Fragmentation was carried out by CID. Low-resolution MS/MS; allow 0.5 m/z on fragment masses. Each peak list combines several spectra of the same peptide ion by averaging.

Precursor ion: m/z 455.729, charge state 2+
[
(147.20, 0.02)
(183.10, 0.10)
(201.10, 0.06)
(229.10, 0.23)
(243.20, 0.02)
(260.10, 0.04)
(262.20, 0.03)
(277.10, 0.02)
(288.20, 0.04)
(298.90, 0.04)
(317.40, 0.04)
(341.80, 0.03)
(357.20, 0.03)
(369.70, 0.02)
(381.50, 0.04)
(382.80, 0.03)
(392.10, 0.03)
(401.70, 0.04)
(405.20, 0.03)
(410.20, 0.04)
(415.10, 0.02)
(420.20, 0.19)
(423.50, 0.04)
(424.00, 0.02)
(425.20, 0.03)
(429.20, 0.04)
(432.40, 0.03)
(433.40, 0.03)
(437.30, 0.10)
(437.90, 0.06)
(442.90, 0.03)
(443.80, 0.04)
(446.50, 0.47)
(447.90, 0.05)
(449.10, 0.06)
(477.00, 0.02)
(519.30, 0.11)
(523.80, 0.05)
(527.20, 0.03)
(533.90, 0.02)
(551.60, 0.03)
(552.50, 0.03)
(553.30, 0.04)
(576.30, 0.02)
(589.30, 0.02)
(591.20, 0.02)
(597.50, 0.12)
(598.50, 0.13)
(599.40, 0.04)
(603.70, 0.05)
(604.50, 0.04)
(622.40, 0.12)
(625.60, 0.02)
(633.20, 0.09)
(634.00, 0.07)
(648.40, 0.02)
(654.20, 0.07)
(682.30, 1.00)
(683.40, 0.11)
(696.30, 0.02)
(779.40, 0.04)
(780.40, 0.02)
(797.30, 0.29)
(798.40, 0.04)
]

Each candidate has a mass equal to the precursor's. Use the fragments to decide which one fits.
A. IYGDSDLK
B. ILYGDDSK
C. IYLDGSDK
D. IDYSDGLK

Answer: D

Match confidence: 0.99
Peak annotations: 147.20 y1, 201.10 a2, 229.10 b2, 243.20 y2-NH3, 392.10 b3, 446.50 precursor-H2O++, 519.30 y5, 576.30 b5-H2O, 633.20 b6-H2O, 682.30 y6, 683.40 y6 iso1, 779.40 y7-H2O, 797.30 y7, 798.40 y7 iso1